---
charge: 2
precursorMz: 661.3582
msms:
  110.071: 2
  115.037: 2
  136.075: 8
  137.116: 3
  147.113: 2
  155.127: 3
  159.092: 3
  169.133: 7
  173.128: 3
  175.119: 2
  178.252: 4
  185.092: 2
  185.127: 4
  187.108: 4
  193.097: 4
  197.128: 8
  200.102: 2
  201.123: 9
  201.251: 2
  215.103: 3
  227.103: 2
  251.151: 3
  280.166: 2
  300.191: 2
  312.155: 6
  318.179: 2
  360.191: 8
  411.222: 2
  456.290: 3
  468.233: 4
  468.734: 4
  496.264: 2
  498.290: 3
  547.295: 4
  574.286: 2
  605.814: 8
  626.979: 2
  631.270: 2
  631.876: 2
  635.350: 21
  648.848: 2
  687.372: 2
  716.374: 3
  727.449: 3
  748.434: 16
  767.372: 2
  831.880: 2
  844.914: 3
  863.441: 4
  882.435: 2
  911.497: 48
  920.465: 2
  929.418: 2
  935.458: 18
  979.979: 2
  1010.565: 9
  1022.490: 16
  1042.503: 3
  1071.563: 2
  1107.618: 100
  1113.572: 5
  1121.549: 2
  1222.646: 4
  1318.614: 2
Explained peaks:
| m/z | ion |
|---|---|
| 185.127 | y1 +R(+10) |
| 498.290 | y4 +LAE |
| 635.350 | y5 +H |
| 318.179 | y5++ |
| 748.434 | y6 +I |
| 911.497 | y7 +Y |
| 1010.565 | y8 +V |
| 1107.618 | y9 +P |
| 1222.646 | y10 +D |
| 215.103 | b2 +VD |
| 312.155 | b3 +P |
| 411.222 | b4 +V |
| 574.286 | b5 +Y |
| 687.372 | b6 +I |
| 187.108 | a2 |
| 169.133 | internal-PV-CO |
| 197.128 | internal-PV |
| 251.151 | internal-IH |
| 360.191 | internal-PVY |
| 110.071 | imm. H |
| 136.075 | imm. Y |
Rank 1: VDPVYIHLAER(+10)
Reliability: 0.99
Mods: a heavy SILAC label on R11 | Chemical formula: C54[13C]6H94N12[15N]4O17 | Calculated monoisotopic mass: 1320.7066 Da | Intensity explained: 64% | Cleavages seen: 8 of 10 | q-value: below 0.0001 | Precursor neutral mass: 1320.702 Da

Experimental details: Sample origin: Homo sapiens. Conditions of this sample: strain: Jurkat T cells with heavy-labelled Raji B cells; material: PD-1-OST affinity-purified complexes from cell lysate; extract: Strep-Tactin affinity purification. Digestion was done with trypsin. These spectra were measured on Orbitrap Fusion Lumos. Peaks come from MaxQuant's processed lists, in which most multiply charged fragments are given as 1+.